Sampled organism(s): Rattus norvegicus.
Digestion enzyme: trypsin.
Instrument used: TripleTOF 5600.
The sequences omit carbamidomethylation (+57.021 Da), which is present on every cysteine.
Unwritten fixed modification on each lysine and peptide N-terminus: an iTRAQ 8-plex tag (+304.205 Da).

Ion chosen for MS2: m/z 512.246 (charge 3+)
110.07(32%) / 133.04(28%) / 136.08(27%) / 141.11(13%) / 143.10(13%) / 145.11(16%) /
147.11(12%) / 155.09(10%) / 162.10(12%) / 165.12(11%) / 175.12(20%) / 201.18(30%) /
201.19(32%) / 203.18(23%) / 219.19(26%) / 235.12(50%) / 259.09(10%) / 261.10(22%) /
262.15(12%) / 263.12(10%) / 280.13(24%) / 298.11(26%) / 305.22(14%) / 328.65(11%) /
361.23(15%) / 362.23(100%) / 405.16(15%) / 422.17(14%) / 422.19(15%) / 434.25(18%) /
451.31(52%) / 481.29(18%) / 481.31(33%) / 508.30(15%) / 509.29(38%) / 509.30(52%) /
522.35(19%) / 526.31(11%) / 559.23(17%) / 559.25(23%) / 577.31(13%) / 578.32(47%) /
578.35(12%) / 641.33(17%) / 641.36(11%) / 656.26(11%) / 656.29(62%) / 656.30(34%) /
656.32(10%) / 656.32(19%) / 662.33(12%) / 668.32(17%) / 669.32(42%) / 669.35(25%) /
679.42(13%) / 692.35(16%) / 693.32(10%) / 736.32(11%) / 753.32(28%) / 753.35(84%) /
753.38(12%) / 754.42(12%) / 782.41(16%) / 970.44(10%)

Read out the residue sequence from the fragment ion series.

The precursor m/z of 512.246 at charge 3+ translates to a neutral mass of 1533.716 Da.

y-ion ladder, read starting at the C-terminus, from H2O plus a proton (19.018):
y1 175.12: +156.10 = R
y2 262.15: +87.03 = S
y3 422.17: +160.02 = C(+57.02)
y4 559.23: +137.06 = H
y5 656.29: +97.06 = P
y6 753.35: +97.06 = P
From the last y ion up to MH+: 781.37 = a gap of unknown composition

b ions: N-terminus first, starting mass one proton (1.007):
b1 362.23: +361.22 = G with the terminal +304.21
b2 509.30: +147.07 = F
b3 669.32: +160.02 = C(+57.02)
b4 782.41: +113.09 = L/I

The matching sequence is GFCLPPHCSR, which has a calculated mass of 1533.749 Da. Telling L from I takes more than these masses.

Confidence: 99%
Ions assigned:
imm H 110.07
imm C(cam) 133.04
y1 175.12
y2 262.15
y4^2+ 280.13
y5^2+ 328.65
b1 362.23
y3-NH3 405.16
y3 422.17
a2 481.31
b2 509.30
y4 559.23
a3 641.33
y5 656.29
b3 669.32
y6-NH3 736.32
y6 753.35
b4 782.41